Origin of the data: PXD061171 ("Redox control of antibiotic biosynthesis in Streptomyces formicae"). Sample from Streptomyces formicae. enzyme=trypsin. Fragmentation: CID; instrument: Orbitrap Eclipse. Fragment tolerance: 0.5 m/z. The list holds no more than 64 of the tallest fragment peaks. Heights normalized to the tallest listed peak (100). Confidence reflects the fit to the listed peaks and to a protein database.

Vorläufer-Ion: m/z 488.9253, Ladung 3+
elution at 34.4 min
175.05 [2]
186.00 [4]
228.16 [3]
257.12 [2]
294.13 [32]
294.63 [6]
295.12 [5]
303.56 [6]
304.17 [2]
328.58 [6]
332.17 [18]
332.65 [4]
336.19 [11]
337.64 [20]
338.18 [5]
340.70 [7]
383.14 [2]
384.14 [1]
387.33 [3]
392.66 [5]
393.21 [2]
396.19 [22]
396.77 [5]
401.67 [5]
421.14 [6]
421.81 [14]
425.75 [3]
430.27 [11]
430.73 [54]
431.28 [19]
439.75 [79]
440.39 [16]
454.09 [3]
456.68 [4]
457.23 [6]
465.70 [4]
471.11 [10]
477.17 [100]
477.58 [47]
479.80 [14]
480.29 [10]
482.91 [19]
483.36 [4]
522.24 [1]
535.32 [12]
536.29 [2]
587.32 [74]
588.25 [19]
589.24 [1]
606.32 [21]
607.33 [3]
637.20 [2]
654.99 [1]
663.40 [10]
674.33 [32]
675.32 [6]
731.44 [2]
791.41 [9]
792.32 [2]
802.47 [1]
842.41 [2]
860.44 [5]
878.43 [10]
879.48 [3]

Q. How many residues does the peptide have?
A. Length: 11 residues.

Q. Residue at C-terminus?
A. R = arginine.

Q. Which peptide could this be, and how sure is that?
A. (+304.21)-TEAGQSPSVER, 0.99

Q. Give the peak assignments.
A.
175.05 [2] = y1
186.00 [4] = unassigned
228.16 [3] = unassigned
257.12 [2] = unassigned
294.13 [32] = y5^2+
294.63 [6] = unassigned
295.12 [5] = unassigned
303.56 [6] = unassigned
304.17 [2] = y2
328.58 [6] = unassigned
332.17 [18] = b4^2+
332.65 [4] = unassigned
336.19 [11] = unassigned
337.64 [20] = y6^2+
338.18 [5] = unassigned
340.70 [7] = unassigned
383.14 [2] = unassigned
384.14 [1] = unassigned
387.33 [3] = b5-H2O^2+
392.66 [5] = unassigned
393.21 [2] = unassigned
396.19 [22] = b5^2+
396.77 [5] = unassigned
401.67 [5] = y7^2+
421.14 [6] = unassigned
421.81 [14] = unassigned
425.75 [3] = unassigned
430.27 [11] = y8^2+
430.73 [54] = unassigned
431.28 [19] = unassigned
439.75 [79] = b6^2+
440.39 [16] = unassigned
454.09 [3] = unassigned
456.68 [4] = unassigned
457.23 [6] = unassigned
465.70 [4] = y9^2+
471.11 [10] = unassigned
477.17 [100] = unassigned
477.58 [47] = unassigned
479.80 [14] = unassigned
480.29 [10] = unassigned
482.91 [19] = parent-H2O^3+
483.36 [4] = unassigned
522.24 [1] = unassigned
535.32 [12] = b2
536.29 [2] = b2 13C
587.32 [74] = y5
588.25 [19] = y5 13C
589.24 [1] = unassigned
606.32 [21] = b3
607.33 [3] = b3 13C
637.20 [2] = unassigned
654.99 [1] = unassigned
663.40 [10] = b4
674.33 [32] = y6
675.32 [6] = y6 13C
731.44 [2] = unassigned
791.41 [9] = b5
792.32 [2] = b5 13C
802.47 [1] = y7
842.41 [2] = unassigned
860.44 [5] = b6-H2O
878.43 [10] = b6
879.48 [3] = b6 13C

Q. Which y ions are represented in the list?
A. y1, y2, y5, y6, y7, y8 and y9.

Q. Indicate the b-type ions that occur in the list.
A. b2, b3, b4, b5 and b6.

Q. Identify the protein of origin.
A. methylmalonyl-CoA mutase (KY5_0406, A0A291Q1Q7), residues 575 to 585.

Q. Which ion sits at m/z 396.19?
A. At m/z 396.19 the ion is b5^2+, which denotes the first 5 residues (TEAGQ), charge 2+.